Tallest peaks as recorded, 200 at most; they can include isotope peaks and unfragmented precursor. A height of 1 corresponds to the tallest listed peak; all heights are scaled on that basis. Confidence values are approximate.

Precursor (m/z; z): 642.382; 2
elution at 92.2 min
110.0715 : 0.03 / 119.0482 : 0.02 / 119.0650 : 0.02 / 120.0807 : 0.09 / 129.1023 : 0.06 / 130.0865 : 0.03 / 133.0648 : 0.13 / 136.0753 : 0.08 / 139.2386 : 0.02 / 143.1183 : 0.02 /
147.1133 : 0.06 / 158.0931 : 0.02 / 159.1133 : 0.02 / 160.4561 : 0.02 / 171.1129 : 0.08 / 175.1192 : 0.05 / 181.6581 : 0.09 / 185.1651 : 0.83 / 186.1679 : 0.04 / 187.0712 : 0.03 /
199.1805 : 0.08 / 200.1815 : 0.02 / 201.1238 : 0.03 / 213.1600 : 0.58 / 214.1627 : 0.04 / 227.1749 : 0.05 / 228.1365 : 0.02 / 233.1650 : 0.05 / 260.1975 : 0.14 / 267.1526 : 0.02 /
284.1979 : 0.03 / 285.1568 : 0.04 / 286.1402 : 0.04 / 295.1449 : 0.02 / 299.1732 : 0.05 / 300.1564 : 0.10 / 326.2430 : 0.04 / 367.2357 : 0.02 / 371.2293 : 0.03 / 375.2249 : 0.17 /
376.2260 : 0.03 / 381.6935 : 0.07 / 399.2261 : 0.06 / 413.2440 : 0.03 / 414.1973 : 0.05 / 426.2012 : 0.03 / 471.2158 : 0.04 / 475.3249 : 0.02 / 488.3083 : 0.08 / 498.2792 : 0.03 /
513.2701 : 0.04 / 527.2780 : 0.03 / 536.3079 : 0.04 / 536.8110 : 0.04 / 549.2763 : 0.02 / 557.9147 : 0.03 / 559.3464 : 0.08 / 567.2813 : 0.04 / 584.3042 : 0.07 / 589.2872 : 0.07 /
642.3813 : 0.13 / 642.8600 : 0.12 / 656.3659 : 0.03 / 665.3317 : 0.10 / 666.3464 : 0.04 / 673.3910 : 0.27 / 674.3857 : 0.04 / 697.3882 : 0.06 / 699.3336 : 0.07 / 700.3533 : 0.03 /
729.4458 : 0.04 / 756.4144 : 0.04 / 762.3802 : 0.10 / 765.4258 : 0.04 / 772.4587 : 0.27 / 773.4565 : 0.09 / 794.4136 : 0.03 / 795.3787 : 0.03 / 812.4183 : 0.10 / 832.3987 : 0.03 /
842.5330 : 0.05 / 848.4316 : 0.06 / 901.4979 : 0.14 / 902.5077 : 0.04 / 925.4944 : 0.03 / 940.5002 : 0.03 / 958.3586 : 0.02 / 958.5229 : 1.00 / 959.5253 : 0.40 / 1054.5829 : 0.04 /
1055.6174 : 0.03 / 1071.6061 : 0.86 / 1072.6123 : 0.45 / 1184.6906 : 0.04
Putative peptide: VLLGEVNAIDLK
How sure: confident, 99%
Modifications: none; Molecular formula: C58H102N14O18; Calculated monoisotopic mass: 1282.7497 Da; Cleavages seen: 11 of 11; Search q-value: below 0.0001; Protein: Type II NADH:quinone oxidoreductase NdhA (ndhA, P95200); Position in protein: 84-95; Species: Mycobacterium tuberculosis; Residues whose order the peaks leave open: none
Ion assignments:
y1-H2O 129.10
y1-NH3 130.09
LG-CO internal 143.12
y1 147.11
LG internal 171.11
a2 185.17
a2 iso1 186.17
GE internal 187.07
LL-CO internal 199.18
LL-CO internal iso1 200.18
b2 213.16
b2 iso1 214.16
LL internal 227.17
y2 260.20
LLG internal 284.20
VNA internal 285.16
GEV internal 286.14
NAI internal 299.17
LGE internal 300.16
b3 326.24
y3 375.22
y3 iso1 376.23
LGEV internal 399.23
EVNA internal 414.20
y4 488.31
y10^2+ 536.31
y10^2+ iso1 536.81
y5 559.35
p^2+ 642.38
y6-NH3 656.37
y6 673.39
y7 772.46
y7 iso1 773.46
y8 901.50
y8 iso1 902.51
y9 958.52
y9 iso1 959.53
y10-NH3 1054.58
y10 1071.61
y10 iso1 1072.61
y11 1184.69

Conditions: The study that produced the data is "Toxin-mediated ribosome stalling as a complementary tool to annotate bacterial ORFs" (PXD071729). Sample origin: Mycobacterium tuberculosis H37Rv. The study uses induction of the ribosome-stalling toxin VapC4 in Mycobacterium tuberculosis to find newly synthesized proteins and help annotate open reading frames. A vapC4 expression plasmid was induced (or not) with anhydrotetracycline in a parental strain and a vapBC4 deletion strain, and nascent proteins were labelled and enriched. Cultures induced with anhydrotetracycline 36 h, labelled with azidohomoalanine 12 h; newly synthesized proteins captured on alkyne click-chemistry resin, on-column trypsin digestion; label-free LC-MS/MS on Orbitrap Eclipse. Peptides were produced with trypsin as the protease. Spectrometer: Orbitrap Eclipse.